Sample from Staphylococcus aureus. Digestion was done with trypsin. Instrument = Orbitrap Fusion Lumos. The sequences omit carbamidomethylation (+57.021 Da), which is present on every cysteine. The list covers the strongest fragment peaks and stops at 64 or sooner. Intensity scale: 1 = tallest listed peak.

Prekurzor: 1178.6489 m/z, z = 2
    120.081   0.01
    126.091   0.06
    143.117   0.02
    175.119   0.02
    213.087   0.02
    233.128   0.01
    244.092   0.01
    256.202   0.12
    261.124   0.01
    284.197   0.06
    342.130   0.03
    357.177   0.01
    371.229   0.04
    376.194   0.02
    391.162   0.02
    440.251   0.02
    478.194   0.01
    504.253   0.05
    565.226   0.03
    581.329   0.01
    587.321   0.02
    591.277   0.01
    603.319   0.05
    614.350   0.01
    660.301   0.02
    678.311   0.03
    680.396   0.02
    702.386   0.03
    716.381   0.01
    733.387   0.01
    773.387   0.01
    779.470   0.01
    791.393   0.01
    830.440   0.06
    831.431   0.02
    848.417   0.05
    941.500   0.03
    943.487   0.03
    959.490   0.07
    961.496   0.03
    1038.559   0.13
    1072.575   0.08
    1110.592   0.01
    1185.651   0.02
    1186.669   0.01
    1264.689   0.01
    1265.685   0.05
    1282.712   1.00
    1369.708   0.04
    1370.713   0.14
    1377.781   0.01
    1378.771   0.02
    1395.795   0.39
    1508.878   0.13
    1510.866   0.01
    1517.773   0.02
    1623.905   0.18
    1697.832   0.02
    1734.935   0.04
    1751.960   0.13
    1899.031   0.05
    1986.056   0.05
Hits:
- K(+42.01)ISSFQDILPLLEQVVQSNR, 85%
Modifications: acetylation on K1
Calculated monoisotopic mass: 2355.2798 Da
Mass error: +1.5 ppm
Share of listed intensity explained: 83%
Bonds covered: 17 of 19
Neutral mass: 2355.283 Da
Order not fixed by the main ion series: K1-I2, S18-N19
Peak annotations: 120.081 = imm(F), 126.091 = imm(K(ac)-NH3), 143.117 = a1, 175.119 = y1, 244.092 = internal QD, 256.202 = a2, 284.197 = b2, 357.177 = internal QDI, 371.229 = b3, 376.194 = y3, 391.162 = internal FQD, 440.251 = b4-H2O, 478.194 = internal SFQD, 504.253 = y4, 581.329 = internal PLLEQ, 587.321 = b5-H2O, 603.319 = y5, 680.396 = internal PLLEQV, 702.386 = y6, 733.387 = b6, 830.440 = y7, 848.417 = b7, 941.500 = y16-NH3++, 943.487 = b8-H2O, 959.490 = y8, 961.496 = b8, 1072.575 = y9, 1185.651 = y10, 1264.689 = y11-H2O, 1265.685 = y11-NH3, 1282.712 = y11, 1377.781 = y12-H2O, 1378.771 = y12-NH3, 1395.795 = y12, 1508.878 = y13, 1623.905 = y14, 1734.935 = y15-NH3, 1751.960 = y15, 1899.031 = y16, 1986.056 = y17